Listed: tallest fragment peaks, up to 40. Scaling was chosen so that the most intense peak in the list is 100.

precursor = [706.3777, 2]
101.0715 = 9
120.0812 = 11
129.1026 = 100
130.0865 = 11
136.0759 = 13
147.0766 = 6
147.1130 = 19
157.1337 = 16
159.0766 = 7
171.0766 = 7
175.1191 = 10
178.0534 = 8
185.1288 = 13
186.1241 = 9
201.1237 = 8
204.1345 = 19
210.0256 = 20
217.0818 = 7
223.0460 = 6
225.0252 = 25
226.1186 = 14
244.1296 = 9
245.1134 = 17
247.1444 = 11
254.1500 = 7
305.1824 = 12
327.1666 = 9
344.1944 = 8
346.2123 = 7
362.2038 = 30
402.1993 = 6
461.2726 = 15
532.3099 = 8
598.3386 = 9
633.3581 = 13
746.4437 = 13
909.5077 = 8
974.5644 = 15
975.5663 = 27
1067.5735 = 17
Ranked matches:
* TDKGTYLTAVGTGK | 99%
Mods: none | Elemental formula: C61H102N16O22 | Theoretical neutral mass: 1410.7355 Da | Order not fixed by the main ion series: T1-D2
Explained peaks: 129.1026 y1-H2O; 362.2038 y4; 204.1345 y2; 147.1130 y1; 1067.5735 y11; 461.2726 y5; 633.3581 y7; 746.4437 y8; 136.0759 immonium Y; 305.1824 y3; 130.0865 y1-NH3; 186.1241 y2-H2O; 598.3386 y12++; 327.1666 b3-H2O; 344.1944 y4-H2O; 909.5077 y9; 532.3099 y6; 217.0818 b2; 402.1993 b4

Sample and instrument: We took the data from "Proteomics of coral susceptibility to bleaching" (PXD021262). Experimental condition: organism: Montipora capitata; material: coral tissue and skeletal matrix. The digesting enzyme was trypsin. Setup: Q Exactive, HCD.